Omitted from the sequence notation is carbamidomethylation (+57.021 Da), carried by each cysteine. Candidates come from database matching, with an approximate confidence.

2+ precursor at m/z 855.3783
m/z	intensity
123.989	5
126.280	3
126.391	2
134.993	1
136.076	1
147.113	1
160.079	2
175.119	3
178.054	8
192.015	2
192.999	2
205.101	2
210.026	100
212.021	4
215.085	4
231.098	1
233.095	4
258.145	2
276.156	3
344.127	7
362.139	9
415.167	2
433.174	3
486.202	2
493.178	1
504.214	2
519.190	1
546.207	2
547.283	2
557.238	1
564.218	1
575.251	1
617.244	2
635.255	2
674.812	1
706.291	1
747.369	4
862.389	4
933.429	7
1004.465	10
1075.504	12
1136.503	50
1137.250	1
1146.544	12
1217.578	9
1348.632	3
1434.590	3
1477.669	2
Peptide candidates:
* MTEMAAAAADAERDEK: 99%
Modified residues: none | Monoisotopic mass: 1708.7396 Da | Matched intensity: 37% | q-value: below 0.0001 | Protein match: Superoxide dismutase, putative (LtaPh_3027600, A0A640KMR3) | Residues: 37-52 | Protein's organism: Leishmania tarentolae | Measured neutral mass: 1708.742 Da | Residues the ladder does not order: M1-T2, A11-E12, R13-D14
Peak annotations:
  147.113 y1
  205.101 a2
  215.085 b2-H2O
  233.095 b2
  258.145 y2-H2O
  276.156 y2
  344.127 b3-H2O
  362.139 b3
  433.174 internal TEMA
  493.178 b4
  546.207 b5-H2O
  547.283 y4
  564.218 b5
  617.244 b6-H2O
  635.255 b6
  674.812 y13²⁺
  706.291 b7
  747.369 y6
  862.389 y7
  933.429 y8
  1004.465 y9
  1075.504 y10
  1146.544 y11
  1217.578 y12
  1348.632 y13
  1434.590 b14
  1477.669 y14

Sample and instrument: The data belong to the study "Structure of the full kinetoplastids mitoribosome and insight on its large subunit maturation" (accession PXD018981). Species listed for the study: Leishmania tarentolae and Trypanosoma cruzi cruzi. The proteins had been digested by trypsin. Instrument and fragmentation method: Q Exactive, HCD.